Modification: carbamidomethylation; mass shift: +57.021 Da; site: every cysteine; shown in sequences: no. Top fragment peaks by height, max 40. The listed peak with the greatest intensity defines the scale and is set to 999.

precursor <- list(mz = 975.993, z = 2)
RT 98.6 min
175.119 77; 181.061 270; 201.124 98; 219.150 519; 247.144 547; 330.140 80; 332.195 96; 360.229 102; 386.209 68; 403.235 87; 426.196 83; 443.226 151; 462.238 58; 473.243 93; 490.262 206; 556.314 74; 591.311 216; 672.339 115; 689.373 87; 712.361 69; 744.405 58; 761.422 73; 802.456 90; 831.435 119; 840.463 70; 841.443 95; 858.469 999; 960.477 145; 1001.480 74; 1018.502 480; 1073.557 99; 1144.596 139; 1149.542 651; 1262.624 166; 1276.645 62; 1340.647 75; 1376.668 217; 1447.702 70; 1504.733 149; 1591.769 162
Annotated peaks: [(201.124, "y2-NH3"), (219.150, "a2"), (247.144, "b2"), (330.140, "int(SGAN)"), (332.195, "y3"), (360.229, "b3"), (386.209, "y4-NH3"), (403.235, "y4"), (473.243, "y5-NH3"), (490.262, "y5"), (591.311, "y6"), (672.339, "b7-NH3"), (689.373, "b7"), (761.422, "y8"), (802.456, "b8"), (840.463, "y9-H2O"), (841.443, "y9-NH3"), (858.469, "y9"), (1001.480, "y10-NH3"), (1018.502, "y10"), (1149.542, "y11"), (1262.624, "y12"), (1376.668, "y13"), (1447.702, "y14"), (1504.733, "y15"), (1591.769, "y16")]
Candidate sequences: {"FVLSGANIMCPGLTSANAK": "high, 99%"}
Intensity explained: 79%
Bond coverage: 14 of 18
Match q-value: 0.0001
Precursor neutral mass: 1949.971 Da
Stretches of unproven order: F1-V2, G12-L13, N17-K19

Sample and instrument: The biological material was derived from Bombyx mori. The sample: material: whole animal; time: egg, freshly laid (white); stage: egg. Peptides were produced with trypsin as the protease. The peptide ions were fragmented by HCD; the mass spectrometer was Orbitrap Exploris 480.